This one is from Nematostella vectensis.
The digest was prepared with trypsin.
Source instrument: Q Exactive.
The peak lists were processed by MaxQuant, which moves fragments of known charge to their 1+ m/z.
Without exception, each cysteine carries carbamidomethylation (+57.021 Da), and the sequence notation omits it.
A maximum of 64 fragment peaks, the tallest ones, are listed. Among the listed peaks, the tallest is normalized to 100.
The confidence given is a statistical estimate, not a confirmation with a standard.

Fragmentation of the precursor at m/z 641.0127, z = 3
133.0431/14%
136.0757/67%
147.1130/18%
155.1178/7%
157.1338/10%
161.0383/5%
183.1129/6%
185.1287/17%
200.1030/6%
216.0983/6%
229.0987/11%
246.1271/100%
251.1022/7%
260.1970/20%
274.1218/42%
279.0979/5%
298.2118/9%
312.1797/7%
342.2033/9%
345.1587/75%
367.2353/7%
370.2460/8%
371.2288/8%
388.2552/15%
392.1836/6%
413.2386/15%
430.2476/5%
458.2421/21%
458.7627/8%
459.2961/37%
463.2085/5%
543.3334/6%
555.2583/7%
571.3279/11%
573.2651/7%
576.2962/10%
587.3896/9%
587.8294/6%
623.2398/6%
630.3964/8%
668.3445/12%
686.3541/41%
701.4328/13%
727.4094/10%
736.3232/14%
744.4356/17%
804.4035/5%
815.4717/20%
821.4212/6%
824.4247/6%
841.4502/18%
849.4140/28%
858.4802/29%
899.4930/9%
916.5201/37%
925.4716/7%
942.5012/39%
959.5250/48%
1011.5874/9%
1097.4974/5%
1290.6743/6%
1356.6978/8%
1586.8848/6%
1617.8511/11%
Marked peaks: 133.0431 a1; 136.0757 imm Y; 147.1130 y1; 157.1338 internal-LA-CO; 185.1287 internal-LA; 200.1030 internal-AQ; 216.0983 internal-TN; 246.1271 a2; 251.1022 internal-DY-CO; 260.1970 y2; 274.1218 b2; 279.0979 internal-DY; 298.2118 internal-LAL; 342.2033 internal-LLD; 345.1587 b3; 370.2460 y3-H2O; 371.2288 y3-NH3; 388.2552 y3; 392.1836 internal-LDY; 413.2386 internal-ALLD; 430.2476 a4; 458.2421 b4; 459.2961 y4; 543.3334 a5; 571.3279 b5; 630.3964 y5; 668.3445 b6-H2O; 686.3541 b6; 727.4094 y6-NH3; 744.4356 y6; 821.4212 a7; 841.4502 y7-NH3; 849.4140 b7; 858.4802 y7; 942.5012 y8-NH3; 959.5250 y8
Peptide: CLALLDYLTNNK[Carbamyl]AQLK
Match probability: 90%
Elemental formula: C84H141N23O26S | Monoisotopic mass: 1920.0139 Da | Mass error: +1.2 ppm | Matched intensity: 76% | Bonds covered: 14 of 15 | Source protein: Vitellogenin (NEMVEDRAFT_v1g205229, A7S177) | Location: 48-63 | Taxon: Nematostella vectensis | Precursor neutral mass: 1920.016 Da